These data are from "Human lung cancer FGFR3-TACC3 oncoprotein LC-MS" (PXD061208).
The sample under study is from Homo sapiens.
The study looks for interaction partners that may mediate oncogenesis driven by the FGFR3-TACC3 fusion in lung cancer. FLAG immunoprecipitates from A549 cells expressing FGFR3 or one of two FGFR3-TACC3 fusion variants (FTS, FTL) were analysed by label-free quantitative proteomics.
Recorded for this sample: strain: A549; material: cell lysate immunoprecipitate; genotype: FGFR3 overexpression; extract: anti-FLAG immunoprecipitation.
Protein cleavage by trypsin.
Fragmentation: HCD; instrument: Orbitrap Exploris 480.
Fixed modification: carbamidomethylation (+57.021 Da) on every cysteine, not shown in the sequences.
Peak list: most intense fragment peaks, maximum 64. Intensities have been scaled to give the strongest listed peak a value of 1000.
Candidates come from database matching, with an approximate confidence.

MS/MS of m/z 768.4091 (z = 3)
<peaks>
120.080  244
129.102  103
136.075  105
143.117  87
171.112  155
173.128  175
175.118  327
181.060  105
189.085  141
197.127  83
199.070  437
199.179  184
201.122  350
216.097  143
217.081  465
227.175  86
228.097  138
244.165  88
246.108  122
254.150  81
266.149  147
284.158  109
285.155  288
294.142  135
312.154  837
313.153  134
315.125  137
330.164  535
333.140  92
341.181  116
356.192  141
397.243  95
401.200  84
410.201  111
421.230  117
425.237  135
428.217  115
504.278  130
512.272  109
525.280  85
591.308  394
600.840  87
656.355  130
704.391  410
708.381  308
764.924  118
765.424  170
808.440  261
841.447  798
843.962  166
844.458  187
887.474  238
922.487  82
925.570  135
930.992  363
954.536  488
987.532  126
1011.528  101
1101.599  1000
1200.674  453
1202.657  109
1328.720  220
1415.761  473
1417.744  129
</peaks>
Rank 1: ESLLSSASLSQVFLHLSTLDR (near certain, 99%)
Formula: C101H167N27O34
Calculated monoisotopic mass: 2302.2169 Da
Precursor mass error: -4.9 ppm
Organism: Homo sapiens
Observed mass: 2302.205 Da
Fragment annotation: 120.080 immonium F, 173.128 int SL-CO, 175.118 y1, 189.085 a2, 199.070 b2-H2O, 199.179 int LL-CO, 201.122 int SL, 216.097 int SQ, 217.081 b2, 227.175 int LL, 228.097 int SSA-H2O, 246.108 int SSA, 312.154 b3-H2O, 330.164 b3, 333.140 int SSAS, 421.230 y7(2+), 425.237 b4-H2O, 504.278 y4, 512.272 b5-H2O, 591.308 y5, 600.840 y10(2+), 656.355 y11-NH3(2+), 704.391 y6, 708.381 y12(2+), 764.924 y13(2+), 765.424 y13(2+) isotope, 808.440 y14(2+), 841.447 y7, 843.962 y15(2+), 844.458 y15(2+) isotope, 887.474 y16(2+), 922.487 y17-NH3(2+), 930.992 y17(2+), 954.536 y8, 987.532 y18(2+), 1101.599 y9, 1200.674 y10, 1328.720 y11, 1415.761 y12